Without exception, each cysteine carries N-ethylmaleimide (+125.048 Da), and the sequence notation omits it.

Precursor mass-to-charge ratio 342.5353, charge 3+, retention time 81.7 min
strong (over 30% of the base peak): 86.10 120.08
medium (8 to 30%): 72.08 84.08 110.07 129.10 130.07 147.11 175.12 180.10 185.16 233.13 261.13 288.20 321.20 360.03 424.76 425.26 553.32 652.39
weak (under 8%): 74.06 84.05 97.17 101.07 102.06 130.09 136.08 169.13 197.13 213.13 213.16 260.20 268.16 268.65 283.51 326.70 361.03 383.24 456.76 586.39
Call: LM[Oxidation]LVQHLR (99%)
PTMs: oxidation on M2 | Theoretical neutral mass: 1024.5852 Da | Explained intensity: 66% | Bond coverage: 7 of 7 | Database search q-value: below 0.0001 | Source protein: Rho GTPase-activating protein 190 (RhoGAPp190, Q9VX32) | Residues: 539-546 | Measured neutral mass: 1024.584 Da | Residues whose order the peaks leave open: none
Annotated peaks: 86.10 L/I immonium; 72.08 V immonium; 321.20 prec-CH4SO+++; 110.07 H immonium; 553.32 y4+; 175.12 y1+; 425.26 y3+; 652.39 y5+; 424.76 y7-CH4SO++; 288.20 y2+; 185.16 internal LV-CO; 233.13 a2+; 261.13 b2+; 456.76 y7++; 326.70 y5++; 197.13 b2-CH4SO+; 84.05 Q-NH3 immonium; 383.24 y6++; 101.07 Q immonium; 268.65 y4-NH3++; 213.13 y3++; 213.16 internal LV

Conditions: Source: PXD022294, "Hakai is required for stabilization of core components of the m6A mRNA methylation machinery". Source species: Drosophila melanogaster. Conditions of this sample: strain: S2R+; material: cells; genotype: control knockdown (lacZ dsRNA). Digestion protease: trypsin. Setup: Q Exactive Plus, HCD.